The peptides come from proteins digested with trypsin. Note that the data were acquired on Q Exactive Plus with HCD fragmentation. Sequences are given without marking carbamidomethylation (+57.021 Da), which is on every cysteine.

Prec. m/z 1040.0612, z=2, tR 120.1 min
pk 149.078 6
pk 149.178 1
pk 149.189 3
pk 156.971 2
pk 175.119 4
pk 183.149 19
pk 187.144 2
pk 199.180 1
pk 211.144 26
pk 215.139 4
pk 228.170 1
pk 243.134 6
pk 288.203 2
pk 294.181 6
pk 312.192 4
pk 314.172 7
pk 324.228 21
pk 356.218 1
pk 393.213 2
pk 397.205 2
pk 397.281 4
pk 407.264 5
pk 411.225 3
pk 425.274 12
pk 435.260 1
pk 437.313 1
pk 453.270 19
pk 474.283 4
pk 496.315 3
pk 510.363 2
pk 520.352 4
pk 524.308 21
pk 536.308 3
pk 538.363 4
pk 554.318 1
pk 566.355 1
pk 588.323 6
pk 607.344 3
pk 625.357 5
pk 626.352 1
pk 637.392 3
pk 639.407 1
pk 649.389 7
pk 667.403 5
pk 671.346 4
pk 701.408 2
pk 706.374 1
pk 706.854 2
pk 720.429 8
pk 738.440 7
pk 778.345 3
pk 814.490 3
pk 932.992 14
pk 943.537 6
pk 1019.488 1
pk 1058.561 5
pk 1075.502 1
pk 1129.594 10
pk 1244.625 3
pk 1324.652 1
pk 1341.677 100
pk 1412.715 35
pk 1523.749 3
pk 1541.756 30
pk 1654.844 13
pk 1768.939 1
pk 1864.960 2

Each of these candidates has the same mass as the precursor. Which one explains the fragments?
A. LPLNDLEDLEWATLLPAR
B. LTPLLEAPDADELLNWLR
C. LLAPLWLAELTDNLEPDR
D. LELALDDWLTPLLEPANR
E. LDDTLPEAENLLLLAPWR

B, peptide LTPLLEAPDADELLNWLR. The number of matched b and y ions is 3 for A, 24 for B, 1 for C, 3 for D and 2 for E.

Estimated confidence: 99%
Fragment assignments: 175.12 y1 | 288.20 y2 | 474.28 y3 | 588.32 y4 | 701.41 y5 | 814.49 y6 | 943.54 y7 | 1058.56 y8 | 1129.59 y9 | 1244.63 y10 | 1341.68 y11 | 671.35 y11++ | 1412.72 y12 | 706.85 y12++ | 1541.76 y13 | 1654.84 y14 | 1864.96 y16 | 932.99 y16++ | 215.14 b2 | 312.19 b3 | 425.27 b4 | 538.36 b5 | 667.40 b6 | 738.44 b7 | 1324.65 y11-NH3 | 1523.75 y13-H2O | 294.18 b3-H2O | 407.26 b4-H2O | 520.35 b5-H2O | 649.39 b6-H2O | 720.43 b7-H2O | 187.14 a2 | 397.28 a4 | 510.36 a5 | 639.41 a6 | 183.15 int PL-CO | 211.14 int PL | 243.13 int LE | 314.17 int LEA | 324.23 int PLL | 356.22 int LLE | 411.23 int LEAP | 453.27 int PLLE | 524.31 int PLLEA